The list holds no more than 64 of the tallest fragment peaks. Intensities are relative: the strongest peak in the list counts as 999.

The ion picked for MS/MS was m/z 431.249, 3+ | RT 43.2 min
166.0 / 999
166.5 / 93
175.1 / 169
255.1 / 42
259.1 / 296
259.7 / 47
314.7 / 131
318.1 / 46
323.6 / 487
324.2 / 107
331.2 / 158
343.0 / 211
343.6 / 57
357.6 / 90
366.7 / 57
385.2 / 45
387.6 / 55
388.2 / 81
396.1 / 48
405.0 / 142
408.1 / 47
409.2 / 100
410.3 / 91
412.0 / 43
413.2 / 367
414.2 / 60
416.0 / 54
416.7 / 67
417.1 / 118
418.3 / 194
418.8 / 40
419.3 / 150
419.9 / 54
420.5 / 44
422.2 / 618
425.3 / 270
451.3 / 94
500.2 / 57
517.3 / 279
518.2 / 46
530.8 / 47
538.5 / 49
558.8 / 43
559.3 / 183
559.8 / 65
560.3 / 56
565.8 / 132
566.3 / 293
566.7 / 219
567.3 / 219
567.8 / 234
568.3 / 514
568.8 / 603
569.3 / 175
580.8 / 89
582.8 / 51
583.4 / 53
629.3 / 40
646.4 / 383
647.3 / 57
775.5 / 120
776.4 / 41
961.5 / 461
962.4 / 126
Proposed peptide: (+304.21)-LVEEADRR (0.99)
PTMs: a TMTpro tag on the N-terminus; Cleavages seen: 5 of 7; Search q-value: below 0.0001; Neutral mass: 1290.725 Da
Fragment assignments: y2^2 = 166.0; y1 = 175.1; y5^2 = 323.6; y2 = 331.2; y6^2 or b4^2 = 388.2; b1 = 418.3; precursor-18^3 = 425.3; y4-17 = 500.2; y4 or b2 = 517.3; b7^2 = 559.3; b3 or y5 = 646.4; b4 = 775.5; b4 isotope = 776.4; b6 = 961.5; b6 isotope = 962.4

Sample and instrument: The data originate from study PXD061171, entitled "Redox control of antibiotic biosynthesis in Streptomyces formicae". The material is from Streptomyces formicae. Sample details: material: whole-cell biomass; medium: SFM agar; time: 5 days growth. The peptides come from proteins digested with trypsin. How were the spectra acquired? On Orbitrap Eclipse, using CID. The fragment scans are low resolution (about ±0.5 m/z).